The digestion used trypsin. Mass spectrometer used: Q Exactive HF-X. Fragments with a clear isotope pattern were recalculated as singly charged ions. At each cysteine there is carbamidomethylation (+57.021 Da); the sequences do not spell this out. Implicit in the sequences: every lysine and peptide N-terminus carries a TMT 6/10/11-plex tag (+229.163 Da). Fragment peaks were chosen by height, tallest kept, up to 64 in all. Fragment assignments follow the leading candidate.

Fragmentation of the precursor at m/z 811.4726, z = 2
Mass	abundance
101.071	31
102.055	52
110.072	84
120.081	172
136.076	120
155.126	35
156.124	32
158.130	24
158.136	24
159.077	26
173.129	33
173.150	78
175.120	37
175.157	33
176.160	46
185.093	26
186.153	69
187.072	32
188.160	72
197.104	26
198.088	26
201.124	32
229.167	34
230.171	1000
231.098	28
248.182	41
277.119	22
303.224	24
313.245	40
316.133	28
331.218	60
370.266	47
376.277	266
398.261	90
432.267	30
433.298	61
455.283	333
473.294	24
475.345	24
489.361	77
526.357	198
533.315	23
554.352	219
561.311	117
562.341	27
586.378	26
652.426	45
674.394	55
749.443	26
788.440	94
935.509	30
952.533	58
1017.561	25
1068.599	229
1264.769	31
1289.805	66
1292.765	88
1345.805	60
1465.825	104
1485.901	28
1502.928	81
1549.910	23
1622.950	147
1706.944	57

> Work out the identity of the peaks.
y1 +K = 376.277, y2 +L = 489.361, y3 +Y = 652.426, y7 = 1068.599, b2 +PA = 398.261, b3 +G = 455.283, b4 +V = 554.352, a2 = 370.266, a4 = 526.357, PMS internal = 316.133, imm(Y) = 136.076, tag ion = 230.171

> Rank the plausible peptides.
PAGVPMSTYLK (99%)

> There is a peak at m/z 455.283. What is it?
Peak at m/z 455.283, assigned b3: the first 3 residues (PAG), charge 1+.

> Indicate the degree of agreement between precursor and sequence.
Theoretical m/z 811.4730; mass error -0.5 ppm.

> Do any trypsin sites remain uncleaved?
None were missed.